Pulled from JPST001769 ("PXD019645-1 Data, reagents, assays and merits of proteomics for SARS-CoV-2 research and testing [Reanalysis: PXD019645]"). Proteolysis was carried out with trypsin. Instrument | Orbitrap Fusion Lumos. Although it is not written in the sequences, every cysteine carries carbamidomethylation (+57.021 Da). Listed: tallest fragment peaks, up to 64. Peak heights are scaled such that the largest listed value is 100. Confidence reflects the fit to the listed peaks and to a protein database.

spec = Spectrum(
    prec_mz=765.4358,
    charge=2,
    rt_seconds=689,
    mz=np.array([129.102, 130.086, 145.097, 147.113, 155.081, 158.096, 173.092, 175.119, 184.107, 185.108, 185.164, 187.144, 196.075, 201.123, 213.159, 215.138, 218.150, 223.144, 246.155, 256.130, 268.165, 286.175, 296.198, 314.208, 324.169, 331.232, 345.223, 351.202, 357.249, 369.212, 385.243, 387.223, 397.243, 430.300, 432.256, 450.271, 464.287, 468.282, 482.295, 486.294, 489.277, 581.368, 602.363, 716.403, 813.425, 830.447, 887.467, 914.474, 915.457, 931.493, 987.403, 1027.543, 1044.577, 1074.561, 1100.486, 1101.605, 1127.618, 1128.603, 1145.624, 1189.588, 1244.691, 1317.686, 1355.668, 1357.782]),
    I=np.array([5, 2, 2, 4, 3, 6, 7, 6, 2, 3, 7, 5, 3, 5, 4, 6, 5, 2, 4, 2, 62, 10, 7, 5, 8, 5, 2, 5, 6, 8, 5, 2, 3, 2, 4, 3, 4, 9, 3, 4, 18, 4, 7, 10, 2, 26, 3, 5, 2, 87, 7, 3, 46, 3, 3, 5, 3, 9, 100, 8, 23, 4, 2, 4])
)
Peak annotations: y1 = 175.119 | y2 = 246.155 | y3 = 345.223 | y4 = 432.256 | y5 = 489.277 | y6 = 602.363 | y7 = 716.403 | y8 = 830.447 | y9 = 931.493 | y10 = 1044.577 | y11 = 1145.624 | y12 = 1244.691 | y13 = 1357.782 | b2 = 173.092 | b3 = 286.175 | b4 = 385.243 | b5 = 486.294 | y8-NH3 = 813.425 | y9-NH3 = 914.474 | y10-NH3 = 1027.543 | y11-H2O = 1127.618 | y11-NH3 = 1128.603 | b2-H2O = 155.081 | b3-H2O = 268.165 | b5-H2O = 468.282 | b6-H2O = 581.368 | a2 = 145.097 | a4 = 357.249 | int(LV-CO) = 185.164 | int(TL-CO) = 187.144 | int(VT) = 201.123 | int(LV) = 213.159 | int(TL) = 215.138 | int(TLV-H2O) = 296.198 | int(TLV) = 314.208
Peptide candidates:
1) ATLVTITNNIGSVAR	very high, 99%
Error: -0.2 ppm | Explained intensity: 82% | Measured neutral mass: 1528.857 Da | Order not fixed by the main ion series: A1-T2